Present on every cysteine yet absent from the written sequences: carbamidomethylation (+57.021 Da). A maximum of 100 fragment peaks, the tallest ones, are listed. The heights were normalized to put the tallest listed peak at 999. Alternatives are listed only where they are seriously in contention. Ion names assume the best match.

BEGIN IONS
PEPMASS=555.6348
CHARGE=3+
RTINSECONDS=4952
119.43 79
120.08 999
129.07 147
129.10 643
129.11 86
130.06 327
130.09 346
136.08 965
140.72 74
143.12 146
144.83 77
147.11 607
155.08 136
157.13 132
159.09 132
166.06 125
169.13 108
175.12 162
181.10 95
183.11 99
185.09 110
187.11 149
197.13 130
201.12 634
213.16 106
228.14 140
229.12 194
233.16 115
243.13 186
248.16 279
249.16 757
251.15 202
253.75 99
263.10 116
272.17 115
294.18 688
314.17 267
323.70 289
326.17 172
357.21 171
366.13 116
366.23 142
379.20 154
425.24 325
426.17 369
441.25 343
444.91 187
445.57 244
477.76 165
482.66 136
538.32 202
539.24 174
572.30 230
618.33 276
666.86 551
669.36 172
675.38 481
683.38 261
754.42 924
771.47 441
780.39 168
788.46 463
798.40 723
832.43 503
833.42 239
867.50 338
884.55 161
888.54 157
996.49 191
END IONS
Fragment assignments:
| m/z | ion |
|---|---|
| 147.11 | y1 +K |
| 294.18 | y2 +F |
| 441.25 | y3 +F |
| 683.38 | y5 +EL |
| 754.42 | y6 +A |
| 867.50 | y7 +I |
| 129.07 | b2 +AG |
| 572.30 | b6 |
| 669.36 | b7 +P |
| 798.40 | b8 +E |
| 129.10 | y1-H2O |
| 130.09 | y1-NH3 |
| 326.17 | b7-H2O++ |
| 780.39 | b8-H2O |
| 314.17 | internal EIA |
| 120.08 | imm(F) |
Top hit: AGSLKDPEIAELFFK
Match probability: 99%
Molecular formula: C78H121N17O23
Calculated mass: 1663.8821 Da
Organism: Mus musculus
Order taken from the database: A1-G2, S3-D6, E11-L12

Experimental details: This sample is of Mus musculus origin. Experimental condition: material: brain tryptic digest; dose: 100 ng peptide injected. Digestion was done with trypsin. Spectra were recorded on Q Exactive using HCD fragmentation.